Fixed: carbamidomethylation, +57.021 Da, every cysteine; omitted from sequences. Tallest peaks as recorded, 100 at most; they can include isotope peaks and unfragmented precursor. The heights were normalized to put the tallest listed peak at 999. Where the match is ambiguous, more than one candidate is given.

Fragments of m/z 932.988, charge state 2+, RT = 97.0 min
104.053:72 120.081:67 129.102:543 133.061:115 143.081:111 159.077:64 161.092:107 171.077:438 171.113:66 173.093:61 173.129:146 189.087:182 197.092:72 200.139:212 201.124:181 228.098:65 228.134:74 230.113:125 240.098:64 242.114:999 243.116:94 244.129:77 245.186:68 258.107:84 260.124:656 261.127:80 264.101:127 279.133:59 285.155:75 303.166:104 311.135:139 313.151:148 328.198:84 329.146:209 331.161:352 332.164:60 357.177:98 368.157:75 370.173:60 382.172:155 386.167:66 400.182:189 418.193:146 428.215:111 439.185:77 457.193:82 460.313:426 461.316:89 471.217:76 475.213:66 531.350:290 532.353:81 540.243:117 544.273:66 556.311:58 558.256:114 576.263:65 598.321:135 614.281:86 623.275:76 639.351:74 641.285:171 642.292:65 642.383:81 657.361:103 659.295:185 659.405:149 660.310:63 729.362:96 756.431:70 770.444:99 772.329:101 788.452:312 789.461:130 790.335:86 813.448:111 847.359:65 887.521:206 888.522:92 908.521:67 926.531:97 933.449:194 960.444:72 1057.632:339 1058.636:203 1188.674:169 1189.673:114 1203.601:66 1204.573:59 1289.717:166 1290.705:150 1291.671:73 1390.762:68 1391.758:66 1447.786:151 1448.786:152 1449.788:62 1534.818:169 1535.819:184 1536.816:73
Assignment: STAASGTTMGLVEQAKSLL - very strong
Mods: none
Molecular formula: C78H137N21O29S
Matched intensity: 72%
Bonds covered: 14 of 18
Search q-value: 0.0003
Protein: Calcium/calmodulin-dependent protein kinase type II subunit beta (CAMK2B, Q13554)
Position in protein: 327-345
Species: Homo sapiens
Precursor neutral mass: 1863.961 Da
Specificity: one end was not made by the enzyme
Order not fixed by the main ion series: S1-T2, G10-L11, K16-S17
What each peak is:
m/z 242.11: b3-H2O
m/z 260.12: b3
m/z 171.08: b2-H2O
m/z 460.31: y4
m/z 331.16: b4
m/z 1057.63: y10
m/z 788.45: y7
m/z 531.35: y5
m/z 200.14: internal AK
m/z 329.15: internal EQA
m/z 887.52: y8
m/z 1058.64: y10 iso1
m/z 400.18: b5-H2O
m/z 659.30: b8-H2O
m/z 1535.82: y15 iso1
m/z 189.09: b2
m/z 201.12: internal SL
m/z 1534.82: y15
m/z 1188.67: y11
m/z 1289.72: y12
m/z 1448.79: y14 iso1
m/z 1447.79: y14
m/z 659.41: y6
m/z 313.15: b4-H2O
m/z 173.13: internal SL-CO
m/z 418.19: b5
m/z 311.14: internal EQA-H2O
m/z 789.46: y7 iso1
m/z 230.11: internal AAS
m/z 558.26: b7-H2O
m/z 1189.67: y11 iso1
m/z 143.08: internal AA
m/z 428.22: internal VEQA
m/z 161.09: a2
m/z 303.17: a4
m/z 770.44: y7-H2O
m/z 357.18: internal VEQ
m/z 243.12: b3-H2O iso1
m/z 888.52: y8 iso1
m/z 461.32: y4 iso1
m/z 790.34: b9-H2O
m/z 328.20: internal QAK
m/z 258.11: internal EQ
m/z 642.38: y6-NH3
m/z 532.35: y5 iso1
m/z 261.13: b3 iso1
m/z 244.13: internal TAA
m/z 1536.82: y15 iso2
m/z 104.05: imm(M)
m/z 960.44: b11-H2O
m/z 1390.76: y13
m/z 245.19: y2
m/z 1391.76: y13 iso1
m/z 475.21: b6
m/z 171.11: internal GL
m/z 576.26: b7
m/z 847.36: b10-H2O
m/z 240.10: internal EQ-H2O
m/z 159.08: internal AS
m/z 1449.79: y14 iso2
m/z 173.09: internal TA
m/z 332.16: b4 iso1

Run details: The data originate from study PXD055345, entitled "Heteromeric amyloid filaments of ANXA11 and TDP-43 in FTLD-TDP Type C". The biological material was derived from Homo sapiens. Experimental condition: material: prefrontal cortex, sarkosyl-insoluble filament extract; clinical group: FTLD-TDP type C; extract: sarkosyl-insoluble, chymotrypsin digest; fraction: 3. Proteolytic enzyme: chymotrypsin. The spectra come from Q Exactive Plus, and fragmentation was by HCD.